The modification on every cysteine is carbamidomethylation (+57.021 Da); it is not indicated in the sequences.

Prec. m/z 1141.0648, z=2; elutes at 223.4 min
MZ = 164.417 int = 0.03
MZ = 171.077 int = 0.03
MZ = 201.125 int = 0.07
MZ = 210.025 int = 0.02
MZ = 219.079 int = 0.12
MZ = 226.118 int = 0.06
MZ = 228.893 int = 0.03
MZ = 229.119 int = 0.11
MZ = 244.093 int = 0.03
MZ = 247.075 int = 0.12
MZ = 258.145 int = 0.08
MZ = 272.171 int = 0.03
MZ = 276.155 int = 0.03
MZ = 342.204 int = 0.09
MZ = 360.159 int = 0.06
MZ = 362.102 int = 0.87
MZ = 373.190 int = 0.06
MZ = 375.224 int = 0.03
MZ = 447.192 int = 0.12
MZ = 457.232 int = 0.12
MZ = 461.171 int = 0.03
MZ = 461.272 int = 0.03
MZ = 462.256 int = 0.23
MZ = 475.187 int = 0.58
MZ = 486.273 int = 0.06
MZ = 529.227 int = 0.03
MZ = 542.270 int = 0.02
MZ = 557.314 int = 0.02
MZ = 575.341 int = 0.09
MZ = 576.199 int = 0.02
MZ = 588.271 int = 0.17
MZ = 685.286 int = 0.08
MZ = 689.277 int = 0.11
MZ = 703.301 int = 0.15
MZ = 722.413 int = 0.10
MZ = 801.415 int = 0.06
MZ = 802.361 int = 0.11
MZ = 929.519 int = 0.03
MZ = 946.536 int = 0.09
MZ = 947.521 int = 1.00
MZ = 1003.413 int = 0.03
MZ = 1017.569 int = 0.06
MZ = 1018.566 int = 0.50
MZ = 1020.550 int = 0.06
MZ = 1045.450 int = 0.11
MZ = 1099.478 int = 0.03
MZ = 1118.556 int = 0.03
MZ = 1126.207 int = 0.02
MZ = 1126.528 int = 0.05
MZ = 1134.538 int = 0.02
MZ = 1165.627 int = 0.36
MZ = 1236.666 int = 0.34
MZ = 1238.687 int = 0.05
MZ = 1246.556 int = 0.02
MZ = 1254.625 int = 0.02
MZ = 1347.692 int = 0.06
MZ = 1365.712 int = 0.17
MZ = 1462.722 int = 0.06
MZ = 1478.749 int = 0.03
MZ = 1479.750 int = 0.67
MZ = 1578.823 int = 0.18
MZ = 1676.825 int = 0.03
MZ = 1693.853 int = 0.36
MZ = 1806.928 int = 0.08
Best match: DMDLIDVNEAFAPQFLSVQ(deam)K [0.90]
Precursor mass error: +7.3 ppm; Source protein: 3-ketoacyl-CoA thiolase, mitochondrial (Acaa2, Q8BWT1); Location: 313-332; Protein's organism: Mus musculus; Residues whose order the peaks leave open: D1-M2, P13-Q14, Q19-K20
Peak annotations:
276.155 y_2
375.224 y_3
462.256 y_4
575.341 y_5
722.413 y_6
947.521 y_8
1018.566 y_9
1165.627 y_10
1236.666 y_11
1365.712 y_12
1479.750 y_13
1578.823 y_14
1693.853 y_15
1806.928 y_16
247.075 b_2
362.102 b_3
475.187 b_4
588.271 b_5
703.301 b_6
802.361 b_7
1045.450 b_9
258.145 y_2-H2O
929.519 y_8-H2O
1347.692 y_12-H2O
1462.722 y_13-NH3
1676.825 y_15-NH3
685.286 b_6-H2O
219.079 a_2
447.192 a_4
201.125 internal-LS
226.118 internal-PQ
229.119 internal-DL
244.093 internal-NE
342.204 internal-DLI
360.159 internal-MDL
373.190 internal-PQF
457.232 internal-DLID
486.273 internal-PQFL

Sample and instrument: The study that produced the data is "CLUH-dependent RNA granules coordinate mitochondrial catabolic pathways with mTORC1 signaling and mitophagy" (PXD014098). Species: Mus musculus. Sample details: material: primary hepatocytes; genotype: liver-specific Cluh knockout. The protein sample was treated with trypsin for digestion. Acquired on Q Exactive with HCD.